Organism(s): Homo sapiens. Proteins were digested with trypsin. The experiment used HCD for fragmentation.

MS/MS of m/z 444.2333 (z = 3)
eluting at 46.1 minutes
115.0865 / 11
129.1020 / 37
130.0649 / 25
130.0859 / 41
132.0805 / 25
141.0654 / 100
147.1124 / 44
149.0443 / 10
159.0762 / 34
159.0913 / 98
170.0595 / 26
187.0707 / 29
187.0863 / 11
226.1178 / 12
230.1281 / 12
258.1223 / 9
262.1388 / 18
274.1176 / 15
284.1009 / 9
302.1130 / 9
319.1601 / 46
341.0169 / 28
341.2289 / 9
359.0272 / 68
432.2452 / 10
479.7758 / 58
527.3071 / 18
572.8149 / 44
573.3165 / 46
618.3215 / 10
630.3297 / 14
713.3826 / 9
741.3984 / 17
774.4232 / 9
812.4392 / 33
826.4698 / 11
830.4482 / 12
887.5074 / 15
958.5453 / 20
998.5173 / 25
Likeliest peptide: ADWALRWIGDK
P(correct): 99%
Modifications: none
Bonds covered: 10 of 10
Source protein: Ribonucleoside-diphosphate reductase subunit M2 (RRM2, P31350)
Location: 207-217
Residues whose order the peaks leave open: none
Identified fragments:
immonium W: 159.0913
y8(2+): 479.7758
y9(2+)+i: 573.3165
y3: 319.1601
y1: 147.1124
y9(2+): 572.8149
y1-17: 130.0859
y1-18: 129.1020
a2: 159.0762
b2: 187.0707
y8: 958.5453
int. WALR: 527.3071
y2: 262.1388
int. DW-28: 274.1176
y7: 887.5074
y10(2+): 630.3297
int. WA-28: 230.1281
y5: 618.3215
y4: 432.2452
int. ALR: 341.2289
y6: 774.4232
int. DW: 302.1130
int. WA: 258.1223